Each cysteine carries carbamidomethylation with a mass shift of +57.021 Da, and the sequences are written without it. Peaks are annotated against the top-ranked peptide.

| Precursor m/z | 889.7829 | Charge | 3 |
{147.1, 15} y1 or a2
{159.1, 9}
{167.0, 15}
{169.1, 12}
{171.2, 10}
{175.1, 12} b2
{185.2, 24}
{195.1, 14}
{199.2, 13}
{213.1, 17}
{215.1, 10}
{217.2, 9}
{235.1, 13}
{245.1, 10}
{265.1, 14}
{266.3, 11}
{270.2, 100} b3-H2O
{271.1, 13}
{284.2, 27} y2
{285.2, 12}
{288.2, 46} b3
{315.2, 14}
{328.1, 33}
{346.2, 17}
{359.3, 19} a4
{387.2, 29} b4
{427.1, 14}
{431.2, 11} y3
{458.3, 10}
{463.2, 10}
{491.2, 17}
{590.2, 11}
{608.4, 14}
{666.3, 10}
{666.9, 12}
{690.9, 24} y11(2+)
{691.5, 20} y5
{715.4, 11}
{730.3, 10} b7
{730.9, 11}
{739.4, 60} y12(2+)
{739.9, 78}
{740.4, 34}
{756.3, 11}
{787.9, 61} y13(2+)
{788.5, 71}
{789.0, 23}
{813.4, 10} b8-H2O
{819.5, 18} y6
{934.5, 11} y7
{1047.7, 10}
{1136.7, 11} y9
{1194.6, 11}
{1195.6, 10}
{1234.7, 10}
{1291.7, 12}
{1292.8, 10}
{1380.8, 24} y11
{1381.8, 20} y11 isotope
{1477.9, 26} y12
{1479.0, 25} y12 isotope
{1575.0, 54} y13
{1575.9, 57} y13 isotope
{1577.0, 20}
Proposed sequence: SSLVVDETYVPPPFSDDKFIFHK
Chance of being right: 0.99
Modified residues: none; Chemical formula: C126H183N27O37; Monoisotopic mass: 2666.3268 Da; Precursor mass error: +0.0 ppm; Bond coverage: 13 of 22; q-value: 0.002; Observed mass: 2666.327 Da; Peptide ends: one end was not made by the enzyme; Residues whose order the peaks leave open: V5-E7, T8-V10, P13-F14, S15-D16, F19-I20, H22-K23

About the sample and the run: The protein sample was treated with trypsin for digestion. Fragmentation was carried out by HCD. Low-resolution MS/MS; allow 0.5 m/z on fragment masses.